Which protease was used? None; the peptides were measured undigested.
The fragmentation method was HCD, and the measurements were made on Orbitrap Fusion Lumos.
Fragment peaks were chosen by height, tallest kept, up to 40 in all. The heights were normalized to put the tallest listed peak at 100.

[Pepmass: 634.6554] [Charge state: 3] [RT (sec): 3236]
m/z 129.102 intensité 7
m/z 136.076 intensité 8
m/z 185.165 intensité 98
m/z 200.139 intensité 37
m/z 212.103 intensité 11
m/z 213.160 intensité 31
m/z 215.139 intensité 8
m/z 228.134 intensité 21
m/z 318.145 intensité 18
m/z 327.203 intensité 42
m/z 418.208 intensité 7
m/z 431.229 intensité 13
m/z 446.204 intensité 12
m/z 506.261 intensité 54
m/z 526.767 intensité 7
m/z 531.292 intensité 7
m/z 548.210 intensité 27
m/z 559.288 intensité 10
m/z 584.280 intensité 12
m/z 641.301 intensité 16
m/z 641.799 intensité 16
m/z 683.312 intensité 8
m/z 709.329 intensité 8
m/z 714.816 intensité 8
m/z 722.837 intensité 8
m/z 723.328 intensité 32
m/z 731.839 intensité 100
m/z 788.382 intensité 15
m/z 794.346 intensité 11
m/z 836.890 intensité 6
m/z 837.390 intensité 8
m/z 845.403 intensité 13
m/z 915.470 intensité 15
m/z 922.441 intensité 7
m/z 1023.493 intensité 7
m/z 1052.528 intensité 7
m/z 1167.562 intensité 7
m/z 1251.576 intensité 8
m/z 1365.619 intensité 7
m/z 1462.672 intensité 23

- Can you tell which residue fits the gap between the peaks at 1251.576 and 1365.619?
  gap=114.043; residue=asparagine (N); residue mass=114.043

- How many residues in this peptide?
  16 residues long.

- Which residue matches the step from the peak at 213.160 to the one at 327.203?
  Gap of 114.043 observed, consistent with residue mass 114.043 for asparagine (N).

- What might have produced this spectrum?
  VINLPNNNTKFVHDNY
Confidence in the match: secure, 99%
Alternatives: nothing close

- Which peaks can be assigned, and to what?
  548.21 (y4), 794.35 (y6), 922.44 (y7), 1023.49 (y8), 1251.58 (y10), 1365.62 (y11), 683.31 (y11++), 1462.67 (y12), 731.84 (y12++), 788.38 (y13++), 845.40 (y14++), 213.16 (b2), 327.20 (b3), 722.84 (y12-H2O++), 723.33 (y12-NH3++), 836.89 (y14-NH3++), 185.17 (a2), 200.14 (internal-IN-CO), 212.10 (internal-PN), 228.13 (internal-IN), 136.08 (Imm-Y), 837.39 (y14-NH3++ isotope)

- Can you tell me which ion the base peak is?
  The m/z 731.839 peak is y12++, meaning the last 12 residues (PNNNTKFVHDNY), charge 2+.